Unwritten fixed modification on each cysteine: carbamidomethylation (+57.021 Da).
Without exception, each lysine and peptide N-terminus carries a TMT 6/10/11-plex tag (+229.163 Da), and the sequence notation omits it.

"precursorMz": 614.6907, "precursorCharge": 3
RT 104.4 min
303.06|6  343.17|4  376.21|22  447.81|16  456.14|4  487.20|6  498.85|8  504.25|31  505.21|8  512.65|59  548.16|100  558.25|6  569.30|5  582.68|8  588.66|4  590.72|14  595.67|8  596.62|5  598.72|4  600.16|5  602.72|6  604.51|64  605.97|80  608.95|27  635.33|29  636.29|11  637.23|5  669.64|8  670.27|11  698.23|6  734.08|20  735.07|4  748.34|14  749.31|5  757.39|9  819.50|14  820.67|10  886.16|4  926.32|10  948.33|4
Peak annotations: y1+ at 376.21; y2+ at 504.25; y3+ at 635.33; y4+ at 748.34; y5+ at 819.50; y6+ at 948.33; b1+ at 343.17; b2+ at 456.14; b5+ at 757.39; b6++ at 447.81; b7++ at 512.65; b8++ at 548.16; b9++ at 604.51; b10++ at 670.27; b11++ at 734.08; y2-NH3+ at 487.20; y8-H2O++ at 598.72; prec-H2O+++ at 608.95; y2+ isotope at 505.21; y3+ isotope at 636.29; y4+ isotope at 749.31
Matches:
  ILATEHEALMQK | near certain
Elemental formula: C76[13C]8H142N18[15N]2O23S
Calculated mass: 1841.0487 Da
Precursor mass error: +0.9 ppm
Intensity explained: 70%
Cleavages seen: 9 of 11

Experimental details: The study's record names Homo sapiens and Mus musculus. Recorded for this sample: material: hippocampus; tmt channels: Ubqln2 knockout and wild type littermates mixed; method: TMT10-plex SPS-MS3, Orbitrap Fusion; fraction: 10. Protease used: trypsin. The data were collected using CID fragmentation. Fragments were measured at unit resolution, so match them within 0.5 m/z.